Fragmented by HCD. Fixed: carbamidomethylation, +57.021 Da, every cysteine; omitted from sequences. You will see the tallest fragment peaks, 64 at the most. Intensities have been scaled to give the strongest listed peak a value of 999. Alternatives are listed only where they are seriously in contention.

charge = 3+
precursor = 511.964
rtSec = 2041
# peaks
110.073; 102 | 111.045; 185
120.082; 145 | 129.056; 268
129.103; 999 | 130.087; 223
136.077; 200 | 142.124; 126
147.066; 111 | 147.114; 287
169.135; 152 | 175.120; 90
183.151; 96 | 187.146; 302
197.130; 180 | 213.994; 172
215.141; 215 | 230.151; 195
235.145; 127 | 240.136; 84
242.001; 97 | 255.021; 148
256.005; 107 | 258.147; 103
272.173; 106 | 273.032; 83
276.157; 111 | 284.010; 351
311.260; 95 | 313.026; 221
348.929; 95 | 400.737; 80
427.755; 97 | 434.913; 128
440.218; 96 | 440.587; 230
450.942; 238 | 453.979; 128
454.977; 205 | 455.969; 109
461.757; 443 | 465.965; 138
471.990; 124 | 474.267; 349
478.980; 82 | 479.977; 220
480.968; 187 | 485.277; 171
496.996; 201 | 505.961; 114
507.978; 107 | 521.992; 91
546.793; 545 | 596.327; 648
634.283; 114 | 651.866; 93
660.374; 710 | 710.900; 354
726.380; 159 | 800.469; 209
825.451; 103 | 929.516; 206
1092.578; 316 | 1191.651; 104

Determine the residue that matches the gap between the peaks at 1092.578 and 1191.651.
The gap is 99.073, which matches valine (V), residue mass 99.068.

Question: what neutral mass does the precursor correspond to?
1532.870 Da, where the mass equals 3 times (m/z − 1.00728).

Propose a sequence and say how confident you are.
TIKVYEGERPLTK, probability 98%

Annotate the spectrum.
- 129.103: y1-H2O
- 130.087: y1-NH3
- 136.077: imm(Y)
- 147.114: y1
- 187.146: a2
- 197.130: b2-H2O
- 215.141: b2
- 230.151: y2-H2O
- 400.737: y7++
- 440.587: y11+++
- 505.961: p-H2O+++
- 546.793: y9++
- 596.327: y10++
- 651.866: y11-NH3++
- 660.374: y11++
- 800.469: y7
- 929.516: y8
- 1092.578: y9
- 1191.651: y10